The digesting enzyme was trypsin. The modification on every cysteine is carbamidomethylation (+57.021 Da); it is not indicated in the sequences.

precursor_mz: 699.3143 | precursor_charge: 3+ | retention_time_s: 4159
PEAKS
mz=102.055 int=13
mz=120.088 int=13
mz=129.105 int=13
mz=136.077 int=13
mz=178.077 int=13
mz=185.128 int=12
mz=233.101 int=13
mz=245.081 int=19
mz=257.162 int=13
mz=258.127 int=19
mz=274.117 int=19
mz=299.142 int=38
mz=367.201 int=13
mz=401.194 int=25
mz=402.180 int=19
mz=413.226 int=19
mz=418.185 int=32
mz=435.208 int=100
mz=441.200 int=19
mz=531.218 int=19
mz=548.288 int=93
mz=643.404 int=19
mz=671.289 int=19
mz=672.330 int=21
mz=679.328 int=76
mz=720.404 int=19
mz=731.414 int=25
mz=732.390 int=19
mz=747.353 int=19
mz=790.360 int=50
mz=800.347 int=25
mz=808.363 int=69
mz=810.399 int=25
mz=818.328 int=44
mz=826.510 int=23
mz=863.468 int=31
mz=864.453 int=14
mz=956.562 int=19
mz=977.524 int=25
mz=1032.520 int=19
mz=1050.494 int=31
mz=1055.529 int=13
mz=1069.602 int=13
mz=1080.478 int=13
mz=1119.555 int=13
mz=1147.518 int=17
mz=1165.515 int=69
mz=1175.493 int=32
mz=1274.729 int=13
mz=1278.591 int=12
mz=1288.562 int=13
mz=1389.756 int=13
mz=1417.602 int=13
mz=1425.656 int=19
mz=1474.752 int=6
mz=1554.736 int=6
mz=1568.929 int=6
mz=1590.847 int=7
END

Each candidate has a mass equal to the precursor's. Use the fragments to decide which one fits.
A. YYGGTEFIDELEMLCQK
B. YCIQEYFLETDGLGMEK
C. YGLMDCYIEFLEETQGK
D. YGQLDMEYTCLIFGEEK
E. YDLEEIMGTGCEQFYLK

A.

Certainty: almost certain
Explained peaks:
102.06  Imm-E
136.08  Imm-Y
299.14  a2
402.18  LCQ internal
435.21  y3
548.29  y4
679.33  y5
790.36  y6-H2O
808.36  y6
818.33  b7
1050.49  y8
1147.52  y9-H2O
1165.52  y9
1175.49  b10
1278.59  y10
1288.56  b11
1417.60  b12
1425.66  y11
1554.74  y12